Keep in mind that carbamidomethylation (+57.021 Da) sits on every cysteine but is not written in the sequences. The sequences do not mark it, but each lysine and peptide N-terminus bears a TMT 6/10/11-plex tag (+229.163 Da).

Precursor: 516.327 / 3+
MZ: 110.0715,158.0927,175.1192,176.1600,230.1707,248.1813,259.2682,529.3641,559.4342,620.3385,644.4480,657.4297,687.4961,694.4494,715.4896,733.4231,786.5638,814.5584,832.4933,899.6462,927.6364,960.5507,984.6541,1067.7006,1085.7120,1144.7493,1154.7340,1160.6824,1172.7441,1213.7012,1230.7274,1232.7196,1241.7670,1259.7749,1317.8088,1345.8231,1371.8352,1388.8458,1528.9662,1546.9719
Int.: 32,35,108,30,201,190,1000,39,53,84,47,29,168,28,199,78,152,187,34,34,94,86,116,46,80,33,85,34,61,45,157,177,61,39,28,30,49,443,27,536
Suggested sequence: KGAVIGTSSLR [high]
Modified residues: only the fixed ones; Chemical formula: C62[13C]8H125N17[15N]2O19; Calculated mass: 1545.9608 Da; Bonds covered: 9 of 10; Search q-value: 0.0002; From protein: Porphobilinogen deaminase (hemC, P16616); Location: 120-130; Species: Bacillus subtilis; Observed mass: 1545.959 Da
Peaks accounted for:
175.1192  y1+
620.3385  y6+
733.4231  y7+
832.4933  y8+
960.5507  y10+
644.4480  b2+
715.4896  b3+
814.5584  b4+
927.6364  b5+
1085.7120  b7+
1172.7441  b8+
1259.7749  b9+
158.0927  y1-NH3+
1067.7006  b7-H2O+
1154.7340  b8-H2O+
1241.7670  b9-H2O+
559.4342  a1+
687.4961  a3+
786.5638  a4+
899.6462  a5+
1144.7493  a8+
1546.9719  precursor+
230.1707  intact tag

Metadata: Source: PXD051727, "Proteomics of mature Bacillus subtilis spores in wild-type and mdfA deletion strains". The sample is from Bacillus subtilis PY79. Recorded for this sample: strain: PY79; material: mature spores; extract: high pH reversed-phase peptide fraction; fraction: 8. Proteolytic enzyme: trypsin. Spectra were acquired on Orbitrap Fusion.